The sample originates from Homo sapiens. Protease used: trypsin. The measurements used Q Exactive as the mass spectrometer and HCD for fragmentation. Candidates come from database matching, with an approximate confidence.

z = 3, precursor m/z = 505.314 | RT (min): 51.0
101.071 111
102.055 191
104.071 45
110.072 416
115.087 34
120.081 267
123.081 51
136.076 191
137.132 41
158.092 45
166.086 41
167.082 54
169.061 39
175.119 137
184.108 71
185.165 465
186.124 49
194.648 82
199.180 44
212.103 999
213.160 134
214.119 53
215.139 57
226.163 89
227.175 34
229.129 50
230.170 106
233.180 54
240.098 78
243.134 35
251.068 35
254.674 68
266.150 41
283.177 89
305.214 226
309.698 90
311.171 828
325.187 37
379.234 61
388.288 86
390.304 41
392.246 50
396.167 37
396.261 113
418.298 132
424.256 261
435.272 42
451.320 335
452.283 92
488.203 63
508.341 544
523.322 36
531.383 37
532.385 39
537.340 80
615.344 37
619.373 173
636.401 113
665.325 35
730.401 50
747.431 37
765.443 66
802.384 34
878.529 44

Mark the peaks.
101.07: immonium Q
102.06: immonium E
185.17: a2
213.16: b2
226.16: y1^2
254.67: y2^2
305.21: tag ion
311.17: int(VPN)
396.26: a4
424.26: b4
451.32: y1
508.34: y2
523.32: b5
537.34: int(PNVLL)
636.40: b6
747.43: y4-18
765.44: y4
878.53: b8

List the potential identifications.
IVPNVLLEQGK[TMTpro] (very strong)